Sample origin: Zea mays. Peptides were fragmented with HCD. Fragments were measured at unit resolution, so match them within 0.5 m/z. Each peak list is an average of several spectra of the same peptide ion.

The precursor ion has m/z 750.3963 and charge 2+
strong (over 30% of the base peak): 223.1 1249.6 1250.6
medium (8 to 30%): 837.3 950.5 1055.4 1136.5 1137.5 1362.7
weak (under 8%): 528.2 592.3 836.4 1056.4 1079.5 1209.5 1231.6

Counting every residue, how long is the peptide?
Number of residues: 13.

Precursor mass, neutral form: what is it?
1498.778 Da, obtained as 2 × (m/z − 1.00728).

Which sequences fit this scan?
HIIGENDEFIGKK [0.99]

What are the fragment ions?
223.1: a2, 528.2: b9 2+, 592.3: y5, 836.4: y7, 950.5: y8, 1055.4: b9, 1056.4: b9 isotope, 1079.5: y9, 1136.5: y10, 1137.5: y10 isotope, 1231.6: y11-H2O, 1249.6: y11, 1250.6: y11 isotope, 1362.7: y12

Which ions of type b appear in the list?
b9.